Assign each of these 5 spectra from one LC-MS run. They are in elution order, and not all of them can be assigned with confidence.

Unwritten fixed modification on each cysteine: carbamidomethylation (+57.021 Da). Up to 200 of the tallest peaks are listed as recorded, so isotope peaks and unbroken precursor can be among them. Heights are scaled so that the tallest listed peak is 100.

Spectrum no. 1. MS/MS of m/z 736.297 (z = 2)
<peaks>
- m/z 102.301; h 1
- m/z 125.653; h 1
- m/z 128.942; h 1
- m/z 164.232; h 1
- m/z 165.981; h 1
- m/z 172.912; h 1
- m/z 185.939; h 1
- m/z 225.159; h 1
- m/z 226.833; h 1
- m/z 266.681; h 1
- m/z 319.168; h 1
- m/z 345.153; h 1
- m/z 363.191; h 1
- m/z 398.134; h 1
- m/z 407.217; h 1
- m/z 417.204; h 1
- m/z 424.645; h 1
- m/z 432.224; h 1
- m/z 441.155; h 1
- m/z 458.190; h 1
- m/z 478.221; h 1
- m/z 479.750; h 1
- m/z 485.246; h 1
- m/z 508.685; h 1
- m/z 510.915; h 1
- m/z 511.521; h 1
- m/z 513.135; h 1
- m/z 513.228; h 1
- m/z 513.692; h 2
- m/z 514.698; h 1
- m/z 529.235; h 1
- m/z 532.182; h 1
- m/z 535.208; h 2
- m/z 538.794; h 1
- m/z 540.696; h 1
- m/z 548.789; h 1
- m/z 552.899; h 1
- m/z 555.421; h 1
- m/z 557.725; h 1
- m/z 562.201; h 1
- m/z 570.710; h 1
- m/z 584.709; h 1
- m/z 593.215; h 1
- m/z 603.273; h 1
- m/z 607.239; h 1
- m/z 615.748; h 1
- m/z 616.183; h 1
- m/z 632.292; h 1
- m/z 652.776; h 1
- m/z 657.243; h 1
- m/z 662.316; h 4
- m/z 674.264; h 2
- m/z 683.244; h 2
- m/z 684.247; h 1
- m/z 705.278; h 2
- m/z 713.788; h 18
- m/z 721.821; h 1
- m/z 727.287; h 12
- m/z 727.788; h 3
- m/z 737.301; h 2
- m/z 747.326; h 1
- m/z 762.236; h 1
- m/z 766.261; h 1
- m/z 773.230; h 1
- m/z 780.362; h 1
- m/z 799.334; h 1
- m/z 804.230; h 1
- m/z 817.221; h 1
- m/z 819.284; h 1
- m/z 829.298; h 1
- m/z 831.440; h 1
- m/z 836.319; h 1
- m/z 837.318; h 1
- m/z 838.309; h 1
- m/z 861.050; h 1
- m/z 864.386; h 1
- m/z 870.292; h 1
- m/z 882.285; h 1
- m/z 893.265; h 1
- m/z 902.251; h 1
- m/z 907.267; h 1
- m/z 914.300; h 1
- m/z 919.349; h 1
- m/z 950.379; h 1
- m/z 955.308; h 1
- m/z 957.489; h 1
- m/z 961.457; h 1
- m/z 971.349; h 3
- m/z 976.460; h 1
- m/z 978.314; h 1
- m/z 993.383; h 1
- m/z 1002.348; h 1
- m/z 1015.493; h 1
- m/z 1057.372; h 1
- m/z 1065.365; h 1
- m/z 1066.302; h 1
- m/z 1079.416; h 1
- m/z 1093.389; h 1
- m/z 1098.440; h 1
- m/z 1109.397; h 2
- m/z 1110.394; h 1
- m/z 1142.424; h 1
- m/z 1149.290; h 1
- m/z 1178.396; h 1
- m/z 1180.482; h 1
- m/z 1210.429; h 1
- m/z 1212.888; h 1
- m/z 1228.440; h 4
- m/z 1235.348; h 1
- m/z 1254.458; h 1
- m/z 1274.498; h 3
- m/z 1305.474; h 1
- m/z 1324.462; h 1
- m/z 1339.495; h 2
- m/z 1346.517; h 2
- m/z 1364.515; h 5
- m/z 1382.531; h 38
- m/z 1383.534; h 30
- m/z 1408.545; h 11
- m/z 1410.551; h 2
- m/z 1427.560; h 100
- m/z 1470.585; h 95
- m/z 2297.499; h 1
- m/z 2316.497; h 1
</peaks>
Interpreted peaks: no ion series assigned
Ranking: no confident match
Precursor neutral mass: 1470.579 Da

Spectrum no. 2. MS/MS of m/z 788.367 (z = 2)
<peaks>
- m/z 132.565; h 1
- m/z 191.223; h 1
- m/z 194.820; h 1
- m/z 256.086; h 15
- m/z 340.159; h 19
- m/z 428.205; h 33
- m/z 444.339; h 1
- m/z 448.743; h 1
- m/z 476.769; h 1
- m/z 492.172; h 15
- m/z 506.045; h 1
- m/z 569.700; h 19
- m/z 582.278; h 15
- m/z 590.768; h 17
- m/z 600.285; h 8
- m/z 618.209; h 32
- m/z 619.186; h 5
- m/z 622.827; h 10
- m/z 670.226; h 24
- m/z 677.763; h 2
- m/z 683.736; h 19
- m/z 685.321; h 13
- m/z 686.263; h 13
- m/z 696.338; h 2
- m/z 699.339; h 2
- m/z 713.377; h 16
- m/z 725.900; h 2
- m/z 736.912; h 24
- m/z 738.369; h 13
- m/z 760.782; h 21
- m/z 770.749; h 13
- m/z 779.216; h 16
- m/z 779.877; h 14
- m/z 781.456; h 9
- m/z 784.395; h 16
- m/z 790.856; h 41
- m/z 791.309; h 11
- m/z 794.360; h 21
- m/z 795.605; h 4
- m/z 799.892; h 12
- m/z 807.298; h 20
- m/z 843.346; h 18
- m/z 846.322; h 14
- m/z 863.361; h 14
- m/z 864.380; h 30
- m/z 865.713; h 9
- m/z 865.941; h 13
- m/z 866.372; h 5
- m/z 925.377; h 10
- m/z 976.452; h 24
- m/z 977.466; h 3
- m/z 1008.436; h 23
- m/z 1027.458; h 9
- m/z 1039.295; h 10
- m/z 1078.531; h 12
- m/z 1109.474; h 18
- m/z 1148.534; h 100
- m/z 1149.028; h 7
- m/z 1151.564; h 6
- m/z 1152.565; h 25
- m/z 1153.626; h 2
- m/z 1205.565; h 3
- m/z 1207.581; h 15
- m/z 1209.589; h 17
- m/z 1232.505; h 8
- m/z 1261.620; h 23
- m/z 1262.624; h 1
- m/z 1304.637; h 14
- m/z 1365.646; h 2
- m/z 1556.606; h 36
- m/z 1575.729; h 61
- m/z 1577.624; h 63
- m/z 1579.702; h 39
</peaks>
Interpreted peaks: 863.36: y(8)+, 976.45: y(9)+, 1148.53: y(11)+, 1261.62: y(12)+, 713.38: b(7)+, 582.28: b(6)-H2O+, 1575.73: p+, 1262.62: y(12)+ iso1
Ranking:
1. NAEITALDNGEDSVK	toss-up
Precursor neutral mass: 1574.719 Da

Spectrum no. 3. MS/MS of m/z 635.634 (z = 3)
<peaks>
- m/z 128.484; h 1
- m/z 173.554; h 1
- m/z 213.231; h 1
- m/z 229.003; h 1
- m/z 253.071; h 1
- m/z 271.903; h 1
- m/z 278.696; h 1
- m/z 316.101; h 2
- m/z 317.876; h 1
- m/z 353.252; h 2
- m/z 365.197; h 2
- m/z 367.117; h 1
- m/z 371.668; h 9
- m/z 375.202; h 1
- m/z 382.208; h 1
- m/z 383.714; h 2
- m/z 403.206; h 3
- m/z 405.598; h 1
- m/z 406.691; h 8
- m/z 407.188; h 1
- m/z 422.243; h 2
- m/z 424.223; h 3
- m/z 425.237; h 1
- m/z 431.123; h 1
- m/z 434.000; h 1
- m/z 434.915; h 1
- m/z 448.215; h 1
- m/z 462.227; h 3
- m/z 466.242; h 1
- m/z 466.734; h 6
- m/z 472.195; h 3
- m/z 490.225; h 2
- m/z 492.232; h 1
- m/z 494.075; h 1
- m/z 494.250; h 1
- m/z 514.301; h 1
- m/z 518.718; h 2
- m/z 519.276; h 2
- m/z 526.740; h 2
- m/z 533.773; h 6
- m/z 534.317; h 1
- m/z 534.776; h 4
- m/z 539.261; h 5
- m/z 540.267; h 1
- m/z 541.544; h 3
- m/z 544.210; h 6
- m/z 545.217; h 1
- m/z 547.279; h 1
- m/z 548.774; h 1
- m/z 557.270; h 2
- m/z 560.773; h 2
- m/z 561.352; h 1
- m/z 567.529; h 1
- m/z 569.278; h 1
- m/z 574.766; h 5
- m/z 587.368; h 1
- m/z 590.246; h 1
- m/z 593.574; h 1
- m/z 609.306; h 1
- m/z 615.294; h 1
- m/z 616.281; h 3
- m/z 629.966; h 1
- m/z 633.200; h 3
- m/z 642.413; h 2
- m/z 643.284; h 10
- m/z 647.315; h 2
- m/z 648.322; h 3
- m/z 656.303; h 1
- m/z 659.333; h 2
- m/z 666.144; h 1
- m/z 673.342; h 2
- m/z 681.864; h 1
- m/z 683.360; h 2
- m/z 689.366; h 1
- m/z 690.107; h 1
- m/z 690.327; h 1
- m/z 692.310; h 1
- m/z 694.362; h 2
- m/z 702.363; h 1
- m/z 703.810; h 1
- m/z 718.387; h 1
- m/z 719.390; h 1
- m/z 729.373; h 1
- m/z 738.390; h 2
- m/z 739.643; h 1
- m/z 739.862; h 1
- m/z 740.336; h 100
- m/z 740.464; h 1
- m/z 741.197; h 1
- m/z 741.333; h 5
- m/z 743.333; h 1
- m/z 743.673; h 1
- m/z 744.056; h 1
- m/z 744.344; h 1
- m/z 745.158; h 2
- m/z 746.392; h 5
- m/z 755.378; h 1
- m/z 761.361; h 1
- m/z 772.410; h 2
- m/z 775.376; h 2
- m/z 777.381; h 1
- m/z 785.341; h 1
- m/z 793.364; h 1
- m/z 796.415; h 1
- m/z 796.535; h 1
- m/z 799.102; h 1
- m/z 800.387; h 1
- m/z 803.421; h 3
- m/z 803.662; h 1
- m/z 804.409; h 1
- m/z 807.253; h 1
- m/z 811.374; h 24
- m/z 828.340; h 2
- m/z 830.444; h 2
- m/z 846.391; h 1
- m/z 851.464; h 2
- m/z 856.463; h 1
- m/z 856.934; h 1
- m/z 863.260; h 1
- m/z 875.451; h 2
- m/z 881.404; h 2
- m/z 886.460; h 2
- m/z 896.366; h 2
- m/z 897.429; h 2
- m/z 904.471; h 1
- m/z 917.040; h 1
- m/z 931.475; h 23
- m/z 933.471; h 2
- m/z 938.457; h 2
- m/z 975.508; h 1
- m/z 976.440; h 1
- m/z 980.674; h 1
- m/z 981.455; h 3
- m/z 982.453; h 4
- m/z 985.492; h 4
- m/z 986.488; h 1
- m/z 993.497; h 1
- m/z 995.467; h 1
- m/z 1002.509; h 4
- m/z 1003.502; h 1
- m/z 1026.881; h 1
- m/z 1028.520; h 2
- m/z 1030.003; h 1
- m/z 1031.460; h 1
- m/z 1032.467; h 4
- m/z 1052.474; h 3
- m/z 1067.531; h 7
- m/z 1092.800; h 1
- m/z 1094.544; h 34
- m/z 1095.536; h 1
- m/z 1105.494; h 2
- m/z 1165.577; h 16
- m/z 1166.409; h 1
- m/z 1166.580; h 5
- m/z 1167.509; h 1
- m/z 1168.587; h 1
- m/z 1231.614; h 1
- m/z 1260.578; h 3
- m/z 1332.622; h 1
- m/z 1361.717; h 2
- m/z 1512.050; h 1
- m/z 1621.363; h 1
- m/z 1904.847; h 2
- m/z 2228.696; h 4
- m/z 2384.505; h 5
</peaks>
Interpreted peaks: no ion series assigned
Ranking: no confident match
Precursor neutral mass: 1903.880 Da

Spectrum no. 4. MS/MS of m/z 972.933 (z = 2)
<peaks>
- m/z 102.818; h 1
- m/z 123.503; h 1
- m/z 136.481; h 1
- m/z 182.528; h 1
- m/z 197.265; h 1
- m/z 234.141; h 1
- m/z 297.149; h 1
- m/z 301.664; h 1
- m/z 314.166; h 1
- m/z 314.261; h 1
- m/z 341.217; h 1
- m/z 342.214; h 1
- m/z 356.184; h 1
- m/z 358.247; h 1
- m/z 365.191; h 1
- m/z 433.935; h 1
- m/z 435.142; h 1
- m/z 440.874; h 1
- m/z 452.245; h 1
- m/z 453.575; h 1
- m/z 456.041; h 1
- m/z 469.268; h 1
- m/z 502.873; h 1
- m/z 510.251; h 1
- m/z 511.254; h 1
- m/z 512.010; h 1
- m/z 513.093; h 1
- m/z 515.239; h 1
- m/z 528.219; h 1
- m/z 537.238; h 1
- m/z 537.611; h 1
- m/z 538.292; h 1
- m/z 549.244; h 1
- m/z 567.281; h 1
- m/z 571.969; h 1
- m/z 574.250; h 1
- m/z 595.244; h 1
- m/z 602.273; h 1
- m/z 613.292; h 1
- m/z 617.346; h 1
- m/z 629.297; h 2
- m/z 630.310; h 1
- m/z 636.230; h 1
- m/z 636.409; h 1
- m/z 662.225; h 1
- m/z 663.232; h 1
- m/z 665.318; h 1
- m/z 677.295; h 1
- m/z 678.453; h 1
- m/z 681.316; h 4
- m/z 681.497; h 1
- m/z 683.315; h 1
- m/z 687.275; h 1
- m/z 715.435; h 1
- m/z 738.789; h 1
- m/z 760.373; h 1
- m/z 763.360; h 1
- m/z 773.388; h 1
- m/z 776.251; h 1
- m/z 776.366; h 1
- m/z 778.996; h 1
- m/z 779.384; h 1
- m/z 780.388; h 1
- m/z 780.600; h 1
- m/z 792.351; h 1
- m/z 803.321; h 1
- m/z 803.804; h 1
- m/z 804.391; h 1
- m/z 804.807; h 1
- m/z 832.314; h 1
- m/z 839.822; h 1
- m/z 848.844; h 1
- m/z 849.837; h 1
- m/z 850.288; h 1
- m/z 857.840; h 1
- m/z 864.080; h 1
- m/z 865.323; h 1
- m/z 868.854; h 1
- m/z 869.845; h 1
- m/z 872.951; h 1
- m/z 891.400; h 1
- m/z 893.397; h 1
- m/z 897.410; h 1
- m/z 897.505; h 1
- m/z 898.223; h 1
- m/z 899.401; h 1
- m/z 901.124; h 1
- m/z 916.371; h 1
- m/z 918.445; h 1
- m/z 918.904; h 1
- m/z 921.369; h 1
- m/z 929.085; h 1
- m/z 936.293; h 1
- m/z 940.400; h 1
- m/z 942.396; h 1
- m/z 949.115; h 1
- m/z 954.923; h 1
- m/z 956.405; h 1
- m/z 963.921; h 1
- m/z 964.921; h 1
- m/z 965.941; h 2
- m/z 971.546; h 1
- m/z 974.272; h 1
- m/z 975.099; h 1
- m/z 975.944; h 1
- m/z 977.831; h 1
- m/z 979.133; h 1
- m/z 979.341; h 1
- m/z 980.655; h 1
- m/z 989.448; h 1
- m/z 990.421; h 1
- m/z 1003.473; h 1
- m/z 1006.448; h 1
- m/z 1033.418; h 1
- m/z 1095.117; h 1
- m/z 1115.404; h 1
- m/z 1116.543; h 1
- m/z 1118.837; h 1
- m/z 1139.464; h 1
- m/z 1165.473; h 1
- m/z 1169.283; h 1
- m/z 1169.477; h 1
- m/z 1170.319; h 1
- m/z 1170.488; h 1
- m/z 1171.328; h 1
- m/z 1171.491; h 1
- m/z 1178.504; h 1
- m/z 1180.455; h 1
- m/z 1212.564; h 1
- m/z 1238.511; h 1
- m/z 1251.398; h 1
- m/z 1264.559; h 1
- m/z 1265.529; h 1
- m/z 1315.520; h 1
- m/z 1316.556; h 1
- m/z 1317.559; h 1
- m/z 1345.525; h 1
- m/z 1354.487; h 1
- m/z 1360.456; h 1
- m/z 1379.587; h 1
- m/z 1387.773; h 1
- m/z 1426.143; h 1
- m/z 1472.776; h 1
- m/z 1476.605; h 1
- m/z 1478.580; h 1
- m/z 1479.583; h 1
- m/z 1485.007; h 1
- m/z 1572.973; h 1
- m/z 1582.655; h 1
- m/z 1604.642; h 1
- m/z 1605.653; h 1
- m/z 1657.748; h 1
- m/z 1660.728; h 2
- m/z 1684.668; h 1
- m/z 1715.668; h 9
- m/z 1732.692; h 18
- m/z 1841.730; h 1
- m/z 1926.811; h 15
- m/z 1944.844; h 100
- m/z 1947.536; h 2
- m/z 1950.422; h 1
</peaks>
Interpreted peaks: no ion series assigned
Ranking: unidentified
Precursor neutral mass: 1943.851 Da

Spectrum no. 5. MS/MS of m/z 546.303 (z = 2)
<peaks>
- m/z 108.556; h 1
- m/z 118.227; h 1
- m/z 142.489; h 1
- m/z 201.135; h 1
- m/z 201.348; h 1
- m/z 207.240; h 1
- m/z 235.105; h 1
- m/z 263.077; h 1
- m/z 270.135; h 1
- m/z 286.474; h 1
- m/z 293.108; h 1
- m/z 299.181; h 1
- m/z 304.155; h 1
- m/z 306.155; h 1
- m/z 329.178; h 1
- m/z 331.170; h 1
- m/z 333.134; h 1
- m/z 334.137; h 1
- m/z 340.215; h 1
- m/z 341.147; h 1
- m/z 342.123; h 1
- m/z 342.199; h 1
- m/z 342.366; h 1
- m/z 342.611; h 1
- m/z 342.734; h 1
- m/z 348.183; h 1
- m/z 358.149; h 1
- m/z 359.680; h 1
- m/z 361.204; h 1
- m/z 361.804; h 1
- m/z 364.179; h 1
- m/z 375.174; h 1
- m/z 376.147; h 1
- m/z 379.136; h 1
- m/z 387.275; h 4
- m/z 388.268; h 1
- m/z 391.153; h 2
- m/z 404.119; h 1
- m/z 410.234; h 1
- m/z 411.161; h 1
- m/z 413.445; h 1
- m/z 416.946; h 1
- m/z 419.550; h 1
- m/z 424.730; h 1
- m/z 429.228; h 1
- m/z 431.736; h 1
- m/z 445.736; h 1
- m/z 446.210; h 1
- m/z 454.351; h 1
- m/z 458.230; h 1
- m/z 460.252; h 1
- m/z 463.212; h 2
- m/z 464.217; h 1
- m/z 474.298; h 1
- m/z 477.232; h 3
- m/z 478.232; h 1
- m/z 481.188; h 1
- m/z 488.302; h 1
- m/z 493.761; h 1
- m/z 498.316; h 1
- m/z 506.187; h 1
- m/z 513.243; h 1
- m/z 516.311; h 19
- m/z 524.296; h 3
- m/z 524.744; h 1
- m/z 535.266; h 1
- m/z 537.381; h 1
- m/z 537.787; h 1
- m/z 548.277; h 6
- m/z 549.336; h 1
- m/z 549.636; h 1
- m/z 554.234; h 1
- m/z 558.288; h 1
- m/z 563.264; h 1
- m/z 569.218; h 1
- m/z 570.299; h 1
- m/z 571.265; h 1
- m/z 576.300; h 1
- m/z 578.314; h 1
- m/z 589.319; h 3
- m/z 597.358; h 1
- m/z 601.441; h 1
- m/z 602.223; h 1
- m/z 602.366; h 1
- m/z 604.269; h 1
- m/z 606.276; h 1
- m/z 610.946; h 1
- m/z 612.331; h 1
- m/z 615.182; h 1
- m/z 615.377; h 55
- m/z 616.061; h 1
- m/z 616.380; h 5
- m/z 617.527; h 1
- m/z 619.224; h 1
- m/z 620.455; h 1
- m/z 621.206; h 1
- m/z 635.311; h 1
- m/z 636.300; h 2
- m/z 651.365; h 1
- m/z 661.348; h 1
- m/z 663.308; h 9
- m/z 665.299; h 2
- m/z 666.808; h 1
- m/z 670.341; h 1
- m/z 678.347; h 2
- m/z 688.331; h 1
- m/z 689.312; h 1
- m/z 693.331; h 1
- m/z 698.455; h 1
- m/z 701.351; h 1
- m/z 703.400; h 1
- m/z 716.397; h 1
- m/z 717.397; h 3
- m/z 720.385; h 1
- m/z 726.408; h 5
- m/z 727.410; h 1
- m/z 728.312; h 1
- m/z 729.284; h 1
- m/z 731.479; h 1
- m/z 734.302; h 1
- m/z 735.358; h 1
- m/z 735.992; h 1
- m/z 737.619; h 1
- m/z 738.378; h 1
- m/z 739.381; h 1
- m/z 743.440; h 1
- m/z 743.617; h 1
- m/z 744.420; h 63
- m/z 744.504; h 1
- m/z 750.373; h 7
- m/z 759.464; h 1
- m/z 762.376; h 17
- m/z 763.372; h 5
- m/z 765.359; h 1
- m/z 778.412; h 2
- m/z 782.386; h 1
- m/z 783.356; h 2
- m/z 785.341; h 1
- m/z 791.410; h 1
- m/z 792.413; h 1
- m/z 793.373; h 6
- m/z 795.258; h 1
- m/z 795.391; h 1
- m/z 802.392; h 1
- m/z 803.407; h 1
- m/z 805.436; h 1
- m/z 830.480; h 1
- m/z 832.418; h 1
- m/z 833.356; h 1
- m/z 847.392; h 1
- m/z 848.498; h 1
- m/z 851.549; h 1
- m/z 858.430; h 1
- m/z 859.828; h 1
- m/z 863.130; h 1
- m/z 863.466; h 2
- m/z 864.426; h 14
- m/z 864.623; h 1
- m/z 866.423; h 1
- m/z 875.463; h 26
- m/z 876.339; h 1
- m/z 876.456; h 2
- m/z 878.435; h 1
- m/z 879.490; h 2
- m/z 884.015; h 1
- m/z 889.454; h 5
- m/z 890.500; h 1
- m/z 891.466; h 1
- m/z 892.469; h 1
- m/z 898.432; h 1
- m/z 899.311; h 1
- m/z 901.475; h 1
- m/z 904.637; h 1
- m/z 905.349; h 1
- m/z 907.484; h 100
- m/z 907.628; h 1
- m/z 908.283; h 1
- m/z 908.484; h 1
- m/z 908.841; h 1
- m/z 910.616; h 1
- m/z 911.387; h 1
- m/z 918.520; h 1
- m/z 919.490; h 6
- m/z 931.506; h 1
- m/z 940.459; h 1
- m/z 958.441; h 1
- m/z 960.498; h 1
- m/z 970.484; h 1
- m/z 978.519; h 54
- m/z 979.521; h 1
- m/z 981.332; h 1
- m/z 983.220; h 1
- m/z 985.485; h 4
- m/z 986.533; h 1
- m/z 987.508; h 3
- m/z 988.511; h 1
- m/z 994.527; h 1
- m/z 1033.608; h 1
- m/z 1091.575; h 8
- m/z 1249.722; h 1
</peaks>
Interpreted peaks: 516.31: y(4)+, 615.38: y(5)+, 744.42: y(6)+, 907.48: y(7)+, 978.52: y(8)+, 477.23: b(4)+, 576.30: b(5)+, 726.41: y(6)-H2O+, 445.74: y(7)-NH3++, 558.29: b(5)-H2O+, 537.79: p-NH3++, 235.11: internal AY, 342.20: internal EVL, 478.23: b(4)+ iso1, 616.38: y(5)+ iso1, 727.41: y(6)-H2O+ iso1, 908.48: y(7)+ iso1, 979.52: y(8)+ iso1
Ranking:
1. LAYEVEVLR	near certain
Share of listed intensity explained: 55%
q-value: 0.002
Precursor neutral mass: 1090.591 Da
Order not fixed by the main ion series: E6-R9

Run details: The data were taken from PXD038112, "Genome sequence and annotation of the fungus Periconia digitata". Derived from Periconia digitata. The enzyme used for digestion was trypsin. The spectra were recorded on timsTOF Pro.